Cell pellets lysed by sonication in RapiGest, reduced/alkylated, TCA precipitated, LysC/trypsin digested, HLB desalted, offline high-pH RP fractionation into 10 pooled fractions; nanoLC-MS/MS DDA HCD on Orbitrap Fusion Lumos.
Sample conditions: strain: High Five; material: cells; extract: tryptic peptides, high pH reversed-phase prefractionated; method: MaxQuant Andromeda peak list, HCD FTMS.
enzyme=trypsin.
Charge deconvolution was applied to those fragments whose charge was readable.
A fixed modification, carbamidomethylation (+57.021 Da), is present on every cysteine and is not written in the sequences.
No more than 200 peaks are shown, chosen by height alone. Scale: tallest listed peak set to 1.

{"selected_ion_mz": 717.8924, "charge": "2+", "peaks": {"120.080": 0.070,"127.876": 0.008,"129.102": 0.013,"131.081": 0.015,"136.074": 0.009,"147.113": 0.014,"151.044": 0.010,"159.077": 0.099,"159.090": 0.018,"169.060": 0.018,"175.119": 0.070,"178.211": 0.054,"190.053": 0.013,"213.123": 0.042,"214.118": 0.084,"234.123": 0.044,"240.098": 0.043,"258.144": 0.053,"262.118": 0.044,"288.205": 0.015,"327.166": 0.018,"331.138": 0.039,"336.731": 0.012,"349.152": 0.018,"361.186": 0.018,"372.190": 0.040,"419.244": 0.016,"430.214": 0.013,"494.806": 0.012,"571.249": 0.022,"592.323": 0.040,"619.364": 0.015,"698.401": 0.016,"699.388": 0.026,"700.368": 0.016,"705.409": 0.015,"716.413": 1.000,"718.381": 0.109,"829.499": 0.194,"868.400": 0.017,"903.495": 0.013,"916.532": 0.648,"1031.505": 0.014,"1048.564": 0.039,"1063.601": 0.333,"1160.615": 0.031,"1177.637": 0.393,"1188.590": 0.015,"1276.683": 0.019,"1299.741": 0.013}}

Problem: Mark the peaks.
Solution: 175.119 [y1], 288.205 [y2], 419.244 [y3], 619.364 [y5], 829.499 [y7], 916.532 [y8], 1063.601 [y9], 1177.637 [y10], 159.077 [b2], 258.144 [b3], 372.190 [b4], 698.401 [y6-H2O], 699.388 [y6-NH3], 1160.615 [y10-NH3], 131.081 [a2], 214.118 [internal-VN], 234.123 [internal-NF-CO], 262.118 [internal-NF], 331.138 [internal-NFS-H2O], 349.152 [internal-NFS], 361.186 [internal-VNF], 120.080 [immonium F]

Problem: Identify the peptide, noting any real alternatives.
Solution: SAVNFSIPSIMLR
Conf.: very strong, 99%

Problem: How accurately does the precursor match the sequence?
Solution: Theoretical m/z = 717.8923, thus error = +0.1 ppm.